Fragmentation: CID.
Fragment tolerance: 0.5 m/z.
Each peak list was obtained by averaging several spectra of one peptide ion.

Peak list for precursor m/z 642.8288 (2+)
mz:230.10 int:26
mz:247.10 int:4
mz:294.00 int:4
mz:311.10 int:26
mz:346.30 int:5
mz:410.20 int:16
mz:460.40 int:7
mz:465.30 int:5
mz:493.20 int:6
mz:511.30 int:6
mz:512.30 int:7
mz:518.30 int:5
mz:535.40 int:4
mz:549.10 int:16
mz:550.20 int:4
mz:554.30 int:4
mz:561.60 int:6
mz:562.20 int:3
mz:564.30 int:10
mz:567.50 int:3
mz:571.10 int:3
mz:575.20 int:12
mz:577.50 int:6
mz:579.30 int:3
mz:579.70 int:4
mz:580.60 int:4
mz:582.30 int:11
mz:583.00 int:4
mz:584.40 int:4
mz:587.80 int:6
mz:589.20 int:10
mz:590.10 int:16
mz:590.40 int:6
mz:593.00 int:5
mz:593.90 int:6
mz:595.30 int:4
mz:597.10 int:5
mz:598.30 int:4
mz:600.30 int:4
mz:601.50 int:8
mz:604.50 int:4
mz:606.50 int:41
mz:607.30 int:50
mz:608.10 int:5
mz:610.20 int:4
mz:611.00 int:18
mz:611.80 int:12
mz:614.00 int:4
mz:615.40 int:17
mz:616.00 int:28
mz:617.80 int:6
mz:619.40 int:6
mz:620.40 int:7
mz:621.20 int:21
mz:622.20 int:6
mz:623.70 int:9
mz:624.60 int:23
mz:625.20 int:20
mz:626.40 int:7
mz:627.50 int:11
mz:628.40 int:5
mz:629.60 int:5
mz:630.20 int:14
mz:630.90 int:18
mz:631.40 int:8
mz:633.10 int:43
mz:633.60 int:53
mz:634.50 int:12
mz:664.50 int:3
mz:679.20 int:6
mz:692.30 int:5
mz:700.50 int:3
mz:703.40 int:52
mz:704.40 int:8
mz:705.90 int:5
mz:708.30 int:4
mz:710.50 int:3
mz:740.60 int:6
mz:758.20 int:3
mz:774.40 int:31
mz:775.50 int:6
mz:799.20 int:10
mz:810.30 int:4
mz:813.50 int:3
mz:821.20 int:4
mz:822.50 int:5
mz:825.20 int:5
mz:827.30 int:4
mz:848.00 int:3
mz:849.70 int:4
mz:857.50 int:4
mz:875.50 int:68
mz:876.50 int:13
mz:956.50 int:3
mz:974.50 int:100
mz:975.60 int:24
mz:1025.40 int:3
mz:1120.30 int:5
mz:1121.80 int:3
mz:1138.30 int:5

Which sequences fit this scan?
  YM[+15.9949]VTAGADSLLK, 99%

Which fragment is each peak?
  311.10 b2
  410.20 b3
  460.40 y4
  493.20 b4-H2O
  511.30 b4
  554.30 a5
  564.30 b5-H2O
  575.20 y5
  582.30 b5
  621.20 b6-H2O
  622.20 b6-H2O M+1
  633.60 precursor-H2O^2
  692.30 b7-H2O
  703.40 y7
  704.40 y7 M+1
  774.40 y8
  775.50 y8 M+1
  857.50 y9-H2O
  875.50 y9
  876.50 y9 M+1
  956.50 y10-H2O
  974.50 y10
  975.60 y10 M+1
  1025.40 b10